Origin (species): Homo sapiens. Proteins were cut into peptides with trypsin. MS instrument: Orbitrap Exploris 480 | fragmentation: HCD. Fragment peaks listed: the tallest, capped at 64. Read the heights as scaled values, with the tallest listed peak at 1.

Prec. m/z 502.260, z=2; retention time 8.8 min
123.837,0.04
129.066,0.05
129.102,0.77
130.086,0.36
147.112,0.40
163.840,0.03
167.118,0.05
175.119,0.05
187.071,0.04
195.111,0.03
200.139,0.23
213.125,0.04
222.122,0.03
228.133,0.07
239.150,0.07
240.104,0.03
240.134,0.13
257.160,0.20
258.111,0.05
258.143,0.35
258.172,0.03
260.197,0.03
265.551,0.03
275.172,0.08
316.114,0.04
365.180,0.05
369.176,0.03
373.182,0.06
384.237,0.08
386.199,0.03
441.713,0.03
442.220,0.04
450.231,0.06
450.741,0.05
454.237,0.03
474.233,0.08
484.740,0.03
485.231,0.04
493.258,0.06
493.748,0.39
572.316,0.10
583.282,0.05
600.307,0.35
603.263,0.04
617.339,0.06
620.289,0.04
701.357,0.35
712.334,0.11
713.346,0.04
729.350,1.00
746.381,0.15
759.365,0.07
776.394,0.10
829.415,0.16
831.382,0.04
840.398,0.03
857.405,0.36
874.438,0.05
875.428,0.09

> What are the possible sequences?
{"NLRSEEQK": "95%"}

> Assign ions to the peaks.
147.112 is y1, 275.172 is y2, 620.289 is y5, 776.394 is y6, 228.133 is b2, 384.237 is b3, 600.307 is b5, 729.350 is b6, 365.180 is b6++, 857.405 is b7, 129.102 is y1-H2O, 130.086 is y1-NH3, 257.160 is y2-H2O, 258.143 is y2-NH3, 386.199 is y3-H2O, 603.263 is y5-NH3, 759.365 is y6-NH3, 454.237 is b4-NH3, 583.282 is b5-NH3, 712.334 is b6-NH3, 840.398 is b7-NH3, 200.139 is a2, 572.316 is a5, 701.357 is a6, 829.415 is a7, 493.258 is precursor-H2O++, 493.748 is precursor-NH3++, 373.182 is int(RSE)

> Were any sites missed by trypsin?
It contains 1, located after R3.